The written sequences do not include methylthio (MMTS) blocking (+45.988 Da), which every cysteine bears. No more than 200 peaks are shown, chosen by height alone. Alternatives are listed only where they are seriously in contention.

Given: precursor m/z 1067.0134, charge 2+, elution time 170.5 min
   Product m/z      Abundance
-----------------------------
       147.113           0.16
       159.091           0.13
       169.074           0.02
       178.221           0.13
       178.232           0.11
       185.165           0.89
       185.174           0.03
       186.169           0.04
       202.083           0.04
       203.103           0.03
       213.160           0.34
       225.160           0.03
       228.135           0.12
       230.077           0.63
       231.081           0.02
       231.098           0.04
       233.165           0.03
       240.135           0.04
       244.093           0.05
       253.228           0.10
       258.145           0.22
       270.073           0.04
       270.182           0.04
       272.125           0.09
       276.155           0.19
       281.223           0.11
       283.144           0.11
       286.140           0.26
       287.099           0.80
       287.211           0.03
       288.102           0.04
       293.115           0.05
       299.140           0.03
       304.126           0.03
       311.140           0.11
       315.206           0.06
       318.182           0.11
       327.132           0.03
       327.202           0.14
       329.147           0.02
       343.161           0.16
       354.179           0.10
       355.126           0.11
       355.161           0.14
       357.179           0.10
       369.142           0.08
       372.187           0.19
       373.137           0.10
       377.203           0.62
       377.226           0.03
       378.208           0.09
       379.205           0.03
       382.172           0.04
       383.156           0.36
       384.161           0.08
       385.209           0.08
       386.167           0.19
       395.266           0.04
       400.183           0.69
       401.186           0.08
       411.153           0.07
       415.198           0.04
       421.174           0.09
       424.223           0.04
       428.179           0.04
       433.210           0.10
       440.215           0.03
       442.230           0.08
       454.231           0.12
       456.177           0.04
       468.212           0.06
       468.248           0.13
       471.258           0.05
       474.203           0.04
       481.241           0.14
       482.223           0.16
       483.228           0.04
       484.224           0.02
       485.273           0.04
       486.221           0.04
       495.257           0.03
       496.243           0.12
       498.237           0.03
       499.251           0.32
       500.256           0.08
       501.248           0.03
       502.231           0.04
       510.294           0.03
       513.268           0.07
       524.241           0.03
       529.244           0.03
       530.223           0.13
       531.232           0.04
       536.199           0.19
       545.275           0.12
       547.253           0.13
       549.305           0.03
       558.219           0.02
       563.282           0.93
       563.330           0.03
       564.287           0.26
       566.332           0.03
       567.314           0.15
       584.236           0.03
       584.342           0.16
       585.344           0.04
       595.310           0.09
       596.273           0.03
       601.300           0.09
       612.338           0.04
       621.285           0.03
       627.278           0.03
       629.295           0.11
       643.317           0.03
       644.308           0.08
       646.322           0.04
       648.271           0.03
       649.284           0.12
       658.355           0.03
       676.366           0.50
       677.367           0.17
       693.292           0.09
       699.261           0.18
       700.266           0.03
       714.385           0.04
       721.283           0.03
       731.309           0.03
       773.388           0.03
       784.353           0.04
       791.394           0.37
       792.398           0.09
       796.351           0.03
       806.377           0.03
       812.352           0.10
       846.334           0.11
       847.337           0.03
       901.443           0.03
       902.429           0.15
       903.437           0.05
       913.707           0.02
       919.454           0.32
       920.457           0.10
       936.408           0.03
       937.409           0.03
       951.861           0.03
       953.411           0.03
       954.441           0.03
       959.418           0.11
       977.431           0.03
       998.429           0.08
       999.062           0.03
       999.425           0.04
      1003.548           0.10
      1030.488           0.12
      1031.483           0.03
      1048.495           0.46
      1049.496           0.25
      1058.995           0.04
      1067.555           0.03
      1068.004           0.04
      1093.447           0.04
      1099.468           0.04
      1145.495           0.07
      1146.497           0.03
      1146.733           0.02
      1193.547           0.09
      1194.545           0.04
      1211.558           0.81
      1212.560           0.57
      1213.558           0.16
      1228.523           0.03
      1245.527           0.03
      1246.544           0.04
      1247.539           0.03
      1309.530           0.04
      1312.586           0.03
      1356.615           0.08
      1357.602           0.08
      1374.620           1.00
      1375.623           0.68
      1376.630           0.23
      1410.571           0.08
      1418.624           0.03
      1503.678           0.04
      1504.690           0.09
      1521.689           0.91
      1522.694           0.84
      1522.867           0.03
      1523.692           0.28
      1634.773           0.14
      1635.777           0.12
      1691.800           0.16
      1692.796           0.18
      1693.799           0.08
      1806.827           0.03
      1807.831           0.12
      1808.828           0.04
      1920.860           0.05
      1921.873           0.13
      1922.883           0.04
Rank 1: VINDGLFYYEQDLWTEK 99%
Formula: C100H141N21O31 | Calculated monoisotopic mass: 2132.0102 Da | Error: +0.9 ppm | Bonds covered: 15 of 16 | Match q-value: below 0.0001 | Measured neutral mass: 2132.012 Da
Annotation: 147.113 -> y1, 276.155 -> y2, 377.203 -> y3, 563.282 -> y4, 676.366 -> y5, 791.394 -> y6, 919.454 -> y7, 1048.495 -> y8, 1211.558 -> y9, 1374.620 -> y10, 1521.689 -> y11, 1634.773 -> y12, 1691.800 -> y13, 1806.827 -> y14, 1920.860 -> y15, 213.160 -> b2, 327.202 -> b3, 442.230 -> b4, 499.251 -> b5, 612.338 -> b6, 258.145 -> y2-H2O, 545.275 -> y4-H2O, 658.355 -> y5-H2O, 773.388 -> y6-H2O, 901.443 -> y7-H2O, 902.429 -> y7-NH3, 1030.488 -> y8-H2O, 1193.547 -> y9-H2O, 1356.615 -> y10-H2O, 1357.602 -> y10-NH3, 1503.678 -> y11-H2O, 424.223 -> b4-H2O, 481.241 -> b5-H2O, 482.223 -> b5-NH3, 595.310 -> b6-NH3, 185.165 -> a2, 471.258 -> a5, 584.342 -> a6, 202.083 -> internal-ND-CO, 203.103 -> internal-TE-CO, 228.135 -> internal-IN, 230.077 -> internal-ND, 231.098 -> internal-TE, 244.093 -> internal-QD, 283.144 -> internal-FY-CO, 286.140 -> internal-DGL, 287.099 -> internal-NDG, 293.115 -> internal-YE, 299.140 -> internal-YY-CO, 311.140 -> internal-FY, 318.182 -> internal-GLF, 327.132 -> internal-YY, 343.161 -> internal-IND, 355.126 -> internal-EQD-H2O, 357.179 -> internal-QDL, 373.137 -> internal-EQD, 400.183 -> internal-INDG, 415.198 -> internal-DLW, 421.174 -> internal-YEQ, 433.210 -> internal-DGLF, 456.177 -> internal-YYE, 474.203 -> internal-FYY, 486.221 -> internal-EQDL, 536.199 -> internal-YEQD, 584.236 -> internal-YYEQ, 159.091 -> immonium W, 186.169 -> a2 M+1, 231.081 -> internal-ND M+1, 288.102 -> internal-NDG M+1, 378.208 -> y3 M+1, 401.186 -> internal-INDG M+1, 483.228 -> b5-NH3 M+1, 500.256 -> b5 M+1, 564.287 -> y4 M+1, 585.344 -> a6 M+1, 677.367 -> y5 M+1, 792.398 -> y6 M+1, 903.437 -> y7-NH3 M+1, 920.457 -> y7 M+1, 1031.483 -> y8-H2O M+1, 1049.496 -> y8 M+1, 1194.545 -> y9-H2O M+1, 1212.560 -> y9 M+1, 1213.558 -> y9 M+2, 1375.623 -> y10 M+1, 1376.630 -> y10 M+2, 1522.694 -> y11 M+1, 1523.692 -> y11 M+2, 1635.777 -> y12 M+1, 1692.796 -> y13 M+1, 1693.799 -> y13 M+2

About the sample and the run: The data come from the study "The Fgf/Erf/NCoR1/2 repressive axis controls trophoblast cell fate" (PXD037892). Sample species: Mus musculus. Recorded for this sample: strain: TSGFP trophoblast stem cell line; material: trophoblast stem cells; genotype: Tbl1x-3xFlag overexpression; treatment: PD0325901; dose: 3 µM; extract: anti-FLAG co-immunoprecipitation of nuclear extract, on-bead digest; method: Orbitrap Fusion Lumos. The digestion used trypsin. Fragmentation: HCD.